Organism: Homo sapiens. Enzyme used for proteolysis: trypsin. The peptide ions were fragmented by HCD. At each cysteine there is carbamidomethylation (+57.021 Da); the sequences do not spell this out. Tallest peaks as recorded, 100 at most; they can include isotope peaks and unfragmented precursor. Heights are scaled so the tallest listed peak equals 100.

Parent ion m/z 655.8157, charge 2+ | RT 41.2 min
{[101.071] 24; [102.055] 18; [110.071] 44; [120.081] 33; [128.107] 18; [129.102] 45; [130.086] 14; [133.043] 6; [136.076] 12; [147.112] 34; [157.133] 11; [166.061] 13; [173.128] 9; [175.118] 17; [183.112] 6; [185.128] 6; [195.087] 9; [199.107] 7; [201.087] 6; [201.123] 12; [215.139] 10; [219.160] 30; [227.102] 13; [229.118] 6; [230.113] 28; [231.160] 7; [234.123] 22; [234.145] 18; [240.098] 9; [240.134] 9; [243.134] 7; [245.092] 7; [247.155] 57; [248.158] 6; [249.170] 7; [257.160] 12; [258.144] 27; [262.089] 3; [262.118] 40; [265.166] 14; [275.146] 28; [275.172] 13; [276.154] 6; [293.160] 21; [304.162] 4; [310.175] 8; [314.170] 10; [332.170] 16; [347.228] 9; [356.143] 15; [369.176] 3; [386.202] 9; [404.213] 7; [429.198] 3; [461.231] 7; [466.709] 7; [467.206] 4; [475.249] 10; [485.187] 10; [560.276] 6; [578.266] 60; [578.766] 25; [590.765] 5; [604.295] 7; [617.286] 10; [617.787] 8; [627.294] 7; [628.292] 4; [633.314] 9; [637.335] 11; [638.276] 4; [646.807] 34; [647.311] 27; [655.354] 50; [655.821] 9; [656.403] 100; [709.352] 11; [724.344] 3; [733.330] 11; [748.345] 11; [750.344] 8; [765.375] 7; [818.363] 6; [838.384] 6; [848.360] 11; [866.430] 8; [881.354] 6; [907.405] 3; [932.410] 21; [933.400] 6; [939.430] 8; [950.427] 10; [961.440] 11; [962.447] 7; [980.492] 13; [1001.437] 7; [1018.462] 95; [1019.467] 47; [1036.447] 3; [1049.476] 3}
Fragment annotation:
m/z 147.112: y1+
m/z 275.172: y2+
m/z 404.213: y3+
m/z 475.249: y4+
m/z 604.295: y5+
m/z 733.330: y6+
m/z 848.360: y7+
m/z 961.440: y8+
m/z 1018.462: y9+
m/z 578.266: y10++
m/z 293.160: b2+
m/z 907.405: b8+
m/z 1036.447: b9+
m/z 129.102: y1-H2O+
m/z 130.086: y1-NH3+
m/z 257.160: y2-H2O+
m/z 258.144: y2-NH3+
m/z 386.202: y3-H2O+
m/z 1001.437: y9-NH3+
m/z 275.146: b2-H2O+
m/z 332.170: b3-H2O+
m/z 560.276: b5-H2O+
m/z 818.363: b7-H2O+
m/z 128.107: a1+
m/z 265.166: a2+
m/z 646.807: prec-H2O++
m/z 101.071: Imm-Q
m/z 102.055: Imm-E
m/z 110.071: Imm-H
m/z 578.766: y10++ 13C
m/z 647.311: prec-H2O++ 13C
m/z 962.447: y8+ 13C
m/z 1019.467: y9+ 13C
Top hit: (ac)-LHGLDEEAEQK - 0.99
Chemical formula: C55H87N15O22
Monoisotopic mass: 1309.6150 Da
Intensity explained: 46%
From protein: DNA replication licensing factor MCM4 (MCM4, P33991)
Observed mass: 1309.617 Da
Stretches of unproven order: none